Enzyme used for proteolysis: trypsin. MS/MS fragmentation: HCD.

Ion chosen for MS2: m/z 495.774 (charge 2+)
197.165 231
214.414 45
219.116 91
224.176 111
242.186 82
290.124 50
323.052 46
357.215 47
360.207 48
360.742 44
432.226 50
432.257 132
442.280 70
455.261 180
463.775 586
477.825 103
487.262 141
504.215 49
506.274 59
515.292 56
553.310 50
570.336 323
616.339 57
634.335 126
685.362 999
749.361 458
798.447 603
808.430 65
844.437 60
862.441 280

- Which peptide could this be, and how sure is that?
  - KIDQM[Oxidation]IAR | 0.99

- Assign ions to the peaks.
  685.36 = y6-CH4SO+; 798.45 = y7-CH4SO+; 463.78 = parent-CH4SO++; 749.36 = y6+; 570.34 = y5-CH4SO+; 862.44 = y7+; 487.26 = parent-NH3++; 634.34 = y5+; 224.18 = b2-H2O+; 242.19 = b2+; 442.28 = y4-CH4SO+; 844.44 = y7-H2O+; 506.27 = y4+; 504.22 = int. IDQM[Oxidation]; 357.22 = b3+

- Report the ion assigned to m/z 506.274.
  m/z 506.274 is identified as y4+, representing the last 4 residues (MIAR), charge 1+.

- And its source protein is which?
  Uncharacterized protein (CT2147, Q8KAK9), residues 277 to 284.